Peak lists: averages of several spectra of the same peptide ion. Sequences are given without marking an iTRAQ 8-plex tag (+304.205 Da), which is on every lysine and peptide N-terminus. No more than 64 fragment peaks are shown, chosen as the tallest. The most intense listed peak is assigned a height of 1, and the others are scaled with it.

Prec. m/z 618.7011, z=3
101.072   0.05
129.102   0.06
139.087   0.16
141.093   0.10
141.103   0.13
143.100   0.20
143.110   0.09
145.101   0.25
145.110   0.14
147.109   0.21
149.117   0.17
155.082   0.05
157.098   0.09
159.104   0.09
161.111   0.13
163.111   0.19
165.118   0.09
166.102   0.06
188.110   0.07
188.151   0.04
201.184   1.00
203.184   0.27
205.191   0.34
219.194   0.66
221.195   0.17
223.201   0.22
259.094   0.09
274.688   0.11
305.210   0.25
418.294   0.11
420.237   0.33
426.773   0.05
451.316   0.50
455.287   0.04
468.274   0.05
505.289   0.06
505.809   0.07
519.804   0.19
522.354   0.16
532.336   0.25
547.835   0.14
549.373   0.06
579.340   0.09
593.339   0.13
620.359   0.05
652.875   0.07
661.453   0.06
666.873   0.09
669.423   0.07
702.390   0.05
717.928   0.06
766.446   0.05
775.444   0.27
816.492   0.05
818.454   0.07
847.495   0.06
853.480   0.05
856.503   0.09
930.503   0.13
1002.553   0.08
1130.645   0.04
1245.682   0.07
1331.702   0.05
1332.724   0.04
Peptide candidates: {"DKGEFFAK": 0.99}
PTMs: only the fixed ones; Matched intensity: 23%; Protein: UPF0325 protein YaeH (yaeH, P62768); Position in protein: 37-44
Peaks accounted for: 451.316 y1; 522.354 y2; 669.423 y3; 816.492 y4; 1002.553 y6; 717.928 y7++; 420.237 b1; 426.773 b2++; 455.287 b3++; 519.804 b4++; 593.339 b5++; 1332.724 b6; 666.873 b6++; 702.390 b7++; 766.446 int(KGEF); 305.210 tag ion

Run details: Sample from Escherichia coli. Which fragmentation method? HCD.